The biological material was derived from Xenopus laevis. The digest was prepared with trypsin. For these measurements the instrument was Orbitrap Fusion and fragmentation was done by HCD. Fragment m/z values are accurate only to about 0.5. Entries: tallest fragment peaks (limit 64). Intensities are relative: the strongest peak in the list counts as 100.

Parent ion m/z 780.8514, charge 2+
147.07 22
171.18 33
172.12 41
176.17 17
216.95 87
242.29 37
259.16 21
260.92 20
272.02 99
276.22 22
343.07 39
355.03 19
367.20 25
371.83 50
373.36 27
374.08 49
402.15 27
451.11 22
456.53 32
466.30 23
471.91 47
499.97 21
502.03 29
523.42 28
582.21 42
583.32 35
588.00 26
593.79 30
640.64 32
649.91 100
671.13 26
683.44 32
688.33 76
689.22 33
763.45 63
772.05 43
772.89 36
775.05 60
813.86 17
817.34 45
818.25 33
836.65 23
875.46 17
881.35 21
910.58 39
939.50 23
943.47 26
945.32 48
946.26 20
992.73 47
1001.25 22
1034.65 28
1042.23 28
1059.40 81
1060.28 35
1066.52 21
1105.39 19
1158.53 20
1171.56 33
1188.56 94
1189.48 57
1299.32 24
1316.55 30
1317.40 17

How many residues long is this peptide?
It has 13 residues.

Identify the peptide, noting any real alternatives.
MLQENQESEEAPR
Estimated confidence: 0.99

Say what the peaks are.
216.95,a2
272.02,y2
343.07,y3
355.03,b3-H2O
502.03,b4
671.13,y6-NH3
688.33,y6
689.22,y6 M+1
772.05,precursor-H2O(2+)
817.34,y7
945.32,y8
946.26,y8 M+1
1059.40,y9
1060.28,y9 M+1
1188.56,y10
1189.48,y10 M+1
1316.55,y11
1317.40,y11 M+1

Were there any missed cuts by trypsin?
No.

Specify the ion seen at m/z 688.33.
The signal at m/z 688.33 corresponds to y6, namely the last 6 residues (SEEAPR), charge 1+.

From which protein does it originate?
PDZ and LIM domain 1 S homeolog isoform X1 (pdlim1.S, A0A8J1LCJ0), residues 259 to 271 (other genes whose proteins hold it: 1).